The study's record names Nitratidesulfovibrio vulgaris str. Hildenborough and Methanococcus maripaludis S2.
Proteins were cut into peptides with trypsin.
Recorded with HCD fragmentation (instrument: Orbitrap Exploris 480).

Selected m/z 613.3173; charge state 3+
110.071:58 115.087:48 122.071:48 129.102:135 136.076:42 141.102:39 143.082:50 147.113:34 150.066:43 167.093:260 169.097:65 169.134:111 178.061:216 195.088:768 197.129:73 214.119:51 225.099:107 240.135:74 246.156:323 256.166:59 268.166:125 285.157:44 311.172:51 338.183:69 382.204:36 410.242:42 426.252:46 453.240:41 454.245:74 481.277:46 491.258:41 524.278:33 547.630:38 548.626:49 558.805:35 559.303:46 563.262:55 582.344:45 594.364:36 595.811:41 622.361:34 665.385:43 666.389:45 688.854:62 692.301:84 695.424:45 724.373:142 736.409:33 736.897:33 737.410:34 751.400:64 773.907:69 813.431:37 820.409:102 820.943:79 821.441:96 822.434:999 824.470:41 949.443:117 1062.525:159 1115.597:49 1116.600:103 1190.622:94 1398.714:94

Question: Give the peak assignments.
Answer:
246.156: y2
563.262: y5
692.301: y6
949.443: y8
1062.525: y9
1190.622: y10
595.811: y10²⁺
688.854: y11²⁺
724.373: y12²⁺
773.907: y13²⁺
822.434: y14²⁺
548.626: y14³⁺
195.088: b2
813.431: y14-H2O²⁺
167.093: a2
169.134: internal PV-CO
197.129: internal PV
268.166: internal PVA
454.245: internal PVAW
582.344: internal PVAWK
695.424: internal PVAWKL
110.071: Imm-H

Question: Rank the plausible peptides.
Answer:
1. GHPVAWKLEKEMADAR, high, 99%